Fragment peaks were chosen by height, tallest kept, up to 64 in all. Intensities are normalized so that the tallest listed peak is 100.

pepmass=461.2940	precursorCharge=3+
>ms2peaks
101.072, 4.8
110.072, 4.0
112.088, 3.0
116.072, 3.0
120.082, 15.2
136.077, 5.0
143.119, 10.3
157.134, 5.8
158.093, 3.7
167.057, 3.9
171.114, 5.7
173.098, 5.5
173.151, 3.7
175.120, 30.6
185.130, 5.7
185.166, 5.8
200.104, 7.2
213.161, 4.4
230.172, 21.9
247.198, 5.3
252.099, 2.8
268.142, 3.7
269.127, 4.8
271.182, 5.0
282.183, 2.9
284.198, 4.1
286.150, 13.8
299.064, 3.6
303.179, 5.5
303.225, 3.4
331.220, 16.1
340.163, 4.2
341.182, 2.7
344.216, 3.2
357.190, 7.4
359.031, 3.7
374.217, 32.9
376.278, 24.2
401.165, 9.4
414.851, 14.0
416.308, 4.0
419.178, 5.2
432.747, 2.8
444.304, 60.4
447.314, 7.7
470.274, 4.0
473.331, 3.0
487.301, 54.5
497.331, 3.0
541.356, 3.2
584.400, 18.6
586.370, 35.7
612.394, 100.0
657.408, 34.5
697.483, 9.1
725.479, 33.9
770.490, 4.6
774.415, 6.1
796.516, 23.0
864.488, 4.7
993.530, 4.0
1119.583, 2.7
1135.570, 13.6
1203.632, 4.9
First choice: (+229.16)-TLPALAVLAQR (confidence 0.99)
Mods: a TMT 6/10/11-plex tag on the N-terminus
Chemical formula: C60[13C]4H113N16[15N]O16
Precursor mass error: -3.9 ppm
Bonds covered: 10 of 10
Source protein: Phosphoglycerate kinase, chromosomal (cbbKC, P50319)
Protein positions: 400-410
Residues the ladder does not order: none
Ions assigned: 101.072 [immonium Q], 112.088 [immonium R-NH3], 143.119 [int AV-CO], 157.134 [int AL-CO], 158.093 [y1-NH3], 171.114 [int AV], 175.120 [y1], 185.130 [int AL], 185.166 [int VL-CO], 200.104 [int AQ], 213.161 [int VL], 230.172 [intact tag], 282.183 [int LPA], 284.198 [int LAV], 286.150 [y2-NH3], 303.179 [y2], 303.225 [a1], 331.220 [b1], 357.190 [y3-NH3], 374.217 [y3], 416.308 [a2], 444.304 [b2], 470.274 [y4-NH3], 487.301 [y4], 541.356 [b3], 584.400 [a4], 586.370 [y5], 612.394 [b4], 657.408 [y6], 697.483 [a5], 725.479 [b5], 770.490 [y7], 796.516 [b6]

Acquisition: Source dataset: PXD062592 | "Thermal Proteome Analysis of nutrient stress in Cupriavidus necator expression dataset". The sample comes from Cupriavidus necator H16. Sample details: strain: H16; material: cells. Protease: trypsin. Spectra from Q Exactive. These are deconvoluted peaks, so an ion of higher charge, the precursor included, can appear at its 1+ m/z.